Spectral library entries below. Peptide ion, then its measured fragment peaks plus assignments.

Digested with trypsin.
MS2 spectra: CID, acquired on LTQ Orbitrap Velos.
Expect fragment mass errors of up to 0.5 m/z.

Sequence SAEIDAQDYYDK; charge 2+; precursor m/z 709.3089
262.07 5 y2+
272.11 13
288.09 18 b3+
340.08 4
356.17 2
358.24 2
373.14 6 a4+
401.13 18 b4+
411.30 4
425.13 18 y3+
426.26 3 y3+ iso1
474.41 3
484.34 4
498.27 7 b5-H2O+
509.23 4
516.20 12 b5+
517.27 3 b5+ iso1
528.30 2
539.97 2
541.27 2
557.27 3
565.59 2
569.32 6 b6-H2O+
573.37 3
586.52 3
587.31 8 b6+
588.31 18 y4+
589.38 3 y4+ iso1
594.52 6
595.63 2
601.92 3
611.98 2
612.98 3
617.57 7
621.40 13 y10-H2O++
630.43 32 y10++
646.35 2
652.00 2
656.46 7
657.31 3
666.10 3
671.50 3
674.34 14
675.50 5
676.71 8
680.35 2
682.62 4
685.43 3
686.57 6
687.30 3 a7+
688.31 3
689.35 3
690.43 8
691.41 14
692.20 8
694.94 3
697.28 8 b7-H2O+
699.52 11
700.49 23 p-H2O++
703.36 5 y5+
744.38 28
745.43 5
813.51 4
814.34 5 y6-NH3+
815.47 2 y6-NH3+ iso1
830.40 7 b8+
831.40 33 y6+
832.40 10 y6+ iso1
833.65 4
845.33 12
846.51 5
902.40 36 y7+
903.41 10 y7+ iso1
916.48 2
934.45 9
935.49 3
962.32 3
975.36 5 b9-H2O+
976.47 8 b9-NH3+
977.54 3 b9-NH3+ iso1
993.53 12 b9+
994.41 7 b9+ iso1
1000.51 5
1017.45 100 y8+
1018.45 42 y8+ iso1
1105.69 3
1128.64 6
1130.51 46 y9+
1131.51 19 y9+ iso1
1138.60 3
1139.60 3
1146.49 17
1147.67 8
1156.63 9 b10+
1157.52 5 b10+ iso1
1175.62 3
1259.68 8
1260.71 5
1271.45 5 b11+
1272.55 4 b11+ iso1
Reliability: almost certain, 99%

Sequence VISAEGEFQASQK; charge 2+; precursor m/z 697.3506
213.15 6 b2+
282.17 5 b3-H2O+
288.09 3
300.20 4 b3+
353.15 7 b4-H2O+
362.16 24 y3+
369.27 3
371.22 4 b4+
387.20 9
396.15 7
433.24 25 y4+
434.23 4 y4+ iso1
455.27 3
467.12 9
472.31 5 a5+
482.09 6
485.25 6
500.26 21 b5+
501.21 3 b5+ iso1
512.22 5 y9++
538.46 3
539.31 4 b6-H2O+
543.14 5
547.89 6
555.33 4
557.24 3 b6+
561.28 27 y5+
573.22 6
574.19 4
579.32 3
582.14 13
582.99 12
591.39 67 y11++
597.25 3
603.26 4
612.68 3
615.43 4
632.09 3
637.32 3
639.51 4
644.15 3
647.91 15 y12++
650.35 5
651.46 4
652.55 4
653.42 4
656.73 8
657.55 5
658.49 4
660.21 4
661.33 5
666.00 6
667.08 4
668.31 12 b7-H2O+
669.35 6 b7-H2O+ iso1
672.63 4
674.74 4
675.71 6
678.44 12
679.46 35
680.32 22
682.68 5
686.21 15 b7+
687.52 23
688.52 58 p-H2O++
708.33 36 y6+
709.41 9 y6+ iso1
815.46 8 b8-H2O+
820.34 4 y7-NH3+
833.43 11 b8+
834.42 4 b8+ iso1
837.48 16 y7+
838.63 6 y7+ iso1
849.54 6
877.37 3 y8-NH3+
894.46 100 y8+
895.50 29 y8+ iso1
910.43 70
943.54 4 b9-H2O+
944.55 4
961.46 22 b9+
962.53 13 b9+ iso1
1005.59 4
1014.53 6 b10-H2O+
1015.59 5
1023.52 39 y9+
1024.50 13 y9+ iso1
1032.50 25 b10+
1033.49 13 b10+ iso1
1094.49 22 y10+
1095.64 9 y10+ iso1
1110.56 5
1119.48 6 b11+
1163.61 6 y11-H2O+
1164.65 7
1181.57 88 y11+
1182.58 45 y11+ iso1
1229.58 4 b12-H2O+
1247.52 12 b12+
1248.60 8 b12+ iso1
Reliability: almost certain, 99%

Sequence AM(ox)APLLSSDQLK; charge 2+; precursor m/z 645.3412
202.03 2
219.02 9 b2+
226.12 3
272.12 3 b3-H2O+
290.08 17 b3+
315.27 2
357.19 1
371.26 1
381.34 2
388.30 3 y3+
395.38 1
399.27 2
429.34 2
436.30 1
437.31 2
459.48 1
472.45 2
494.44 2
499.39 1
500.57 14
501.32 3
503.37 4 y4+
508.74 2
509.49 2
512.57 3
513.45 2
514.41 2
524.33 2
527.19 1
531.59 1
532.34 2
536.42 32 y10++
542.39 1
545.27 1
546.45 2
549.53 3
552.47 1
559.49 3
571.14 1
572.18 1
585.42 3 a6+
588.36 3
590.51 12 y5+
591.44 1 y5+ iso1
595.65 3
596.48 4
600.52 1
601.61 2
604.63 1
605.60 2
609.72 5
610.40 2
613.44 44 b6+
614.49 6 b6+ iso1
615.60 2
617.45 3
623.20 2
626.54 6
627.51 19
628.45 4
631.32 2
633.39 2
636.08 25
636.92 6
659.67 1
676.41 4
677.45 42 y6+
678.46 5 y6+ iso1
681.46 1
682.53 2 b7-H2O+
697.04 2
700.38 6 b7+
701.49 2 b7+ iso1
740.55 1
759.52 2
771.72 2
772.72 2
787.57 2 b8+
790.55 19 y7+
791.54 4 y7+ iso1
804.56 2
817.57 2
835.53 5
860.57 3
861.65 1
902.60 4 b9+
903.63 5 y8+
917.67 3
918.61 4
919.63 1
982.70 2
1000.69 100 y9+
1001.69 29 y9+ iso1
1030.59 2 b10+
1071.05 4
1071.76 39 y10+
1072.75 12 y10+ iso1
1076.73 1
1143.69 4 b11+
1144.69 2 b11+ iso1
Reliability: almost certain, 99%